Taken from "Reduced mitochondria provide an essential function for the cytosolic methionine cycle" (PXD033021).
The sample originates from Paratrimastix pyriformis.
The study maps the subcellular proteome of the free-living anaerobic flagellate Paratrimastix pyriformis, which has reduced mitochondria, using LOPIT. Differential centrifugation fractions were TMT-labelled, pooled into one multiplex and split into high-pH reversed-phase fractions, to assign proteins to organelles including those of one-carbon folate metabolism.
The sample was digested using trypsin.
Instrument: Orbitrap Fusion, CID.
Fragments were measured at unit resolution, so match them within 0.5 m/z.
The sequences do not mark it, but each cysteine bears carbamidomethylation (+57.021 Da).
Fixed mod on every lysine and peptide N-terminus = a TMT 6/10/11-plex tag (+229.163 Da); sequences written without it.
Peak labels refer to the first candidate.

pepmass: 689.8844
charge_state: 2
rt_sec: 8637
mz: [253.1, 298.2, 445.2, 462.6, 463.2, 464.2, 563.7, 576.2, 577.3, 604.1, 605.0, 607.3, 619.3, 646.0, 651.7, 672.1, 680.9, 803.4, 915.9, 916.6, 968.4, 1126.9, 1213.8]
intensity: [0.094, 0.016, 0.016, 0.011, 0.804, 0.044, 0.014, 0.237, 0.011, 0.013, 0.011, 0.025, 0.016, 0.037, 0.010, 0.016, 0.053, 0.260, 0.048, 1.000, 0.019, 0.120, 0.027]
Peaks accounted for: [(253.1, "y2"), (463.2, "y4"), (576.2, "y5"), (619.3, "b4"), (803.4, "b6"), (916.6, "b7"), (1126.9, "b9"), (1213.8, "b10"), (680.9, "parent-H2O++"), (464.2, "y4 isotope"), (577.3, "y5 isotope")]
Proposed sequence: FGANAILPISM(ox)
Confidence: high, 99%
Formula: C60[13C]4H104N13[15N]O17S; Theoretical neutral mass: 1377.7529 Da; Mass error: +1.0 ppm; Share of listed intensity explained: 92%; Bonds covered: 5 of 10; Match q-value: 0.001; From protein: phosphopyruvate hydratase (PAPYR_1396, A0SNX4); Residues: 105-115; Species: Paratrimastix pyriformis; Termini: one end was not made by the enzyme